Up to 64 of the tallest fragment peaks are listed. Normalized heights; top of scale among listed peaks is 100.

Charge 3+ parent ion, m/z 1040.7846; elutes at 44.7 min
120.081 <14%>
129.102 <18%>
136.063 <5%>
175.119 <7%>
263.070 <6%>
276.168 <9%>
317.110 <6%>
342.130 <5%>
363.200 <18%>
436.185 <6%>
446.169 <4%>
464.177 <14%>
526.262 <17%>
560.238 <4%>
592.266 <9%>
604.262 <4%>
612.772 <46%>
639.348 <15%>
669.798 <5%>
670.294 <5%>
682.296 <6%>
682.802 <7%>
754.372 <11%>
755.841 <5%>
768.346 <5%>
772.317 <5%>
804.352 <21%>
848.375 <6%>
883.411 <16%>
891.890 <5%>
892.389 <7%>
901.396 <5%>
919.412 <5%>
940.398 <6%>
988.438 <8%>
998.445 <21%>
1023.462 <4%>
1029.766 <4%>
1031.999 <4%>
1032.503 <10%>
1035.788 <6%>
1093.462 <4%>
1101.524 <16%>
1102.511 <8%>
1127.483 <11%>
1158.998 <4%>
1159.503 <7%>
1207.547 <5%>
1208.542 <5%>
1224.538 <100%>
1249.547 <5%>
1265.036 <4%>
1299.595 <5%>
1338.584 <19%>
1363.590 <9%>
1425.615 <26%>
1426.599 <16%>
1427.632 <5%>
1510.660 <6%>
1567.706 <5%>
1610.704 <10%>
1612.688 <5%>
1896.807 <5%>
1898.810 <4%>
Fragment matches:
m/z 175.12: y1 +R
m/z 276.17: y2 +T
m/z 363.20: y3 +S
m/z 526.26: y4 +Y
m/z 639.35: y5 +L
m/z 754.37: y6 +D
m/z 883.41: y7 +E
m/z 998.45: y8 +D
m/z 1127.48: y9 +E
m/z 1224.54: y10 +P
m/z 612.77: y10^2
m/z 1338.58: y11 +N
m/z 669.80: y11^2
m/z 1425.62: y12 +S
m/z 1610.70: y14 +GQ
m/z 1159.00: y20^2
m/z 1265.04: y22^2 +PD
m/z 317.11: b4
m/z 464.18: b5 +F
m/z 592.27: b6 +K
m/z 804.35: b8 +PD
m/z 901.40: b9 +P
m/z 988.44: b10 +S
m/z 1101.52: b11 +L
m/z 1363.59: b13 +M[Oxidation]D
m/z 682.30: b13^2
m/z 1510.66: b14 +F
m/z 755.84: b14^2
m/z 848.38: b16^2 +GQ
m/z 891.89: b17^2 +S
m/z 1896.81: b18 +N
m/z 604.26: y10-NH3^2
m/z 768.35: y13-H2O^2
m/z 446.17: b5-H2O
m/z 1299.60: b13-CH4SO
m/z 940.40: b18-NH3^2
m/z 436.19: a5
m/z 263.07: internal-M[Oxidation]D
m/z 342.13: internal-PED
m/z 560.24: internal-PSLM[Oxidation]D
m/z 120.08: imm F
m/z 682.80: b13^2 iso1
m/z 892.39: b17^2 iso1
m/z 1159.50: y20^2 iso1
Peptide: GGSDFKPDPSLM[Oxidation]DFGQSNPEDEDLYSTR (99%)
Monoisotopic mass: 3119.3302 Da
Error: +0.6 ppm
Share of listed intensity explained: 81%
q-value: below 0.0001

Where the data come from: Organism(s): Scophthalmus maximus. Conditions of this sample: material: liver lipid droplets; time: 48 hours post-injection; treatment: PBS injection (control). Proteolysis: trypsin. Fragment spectra were generated by HCD and measured on Q Exactive HF.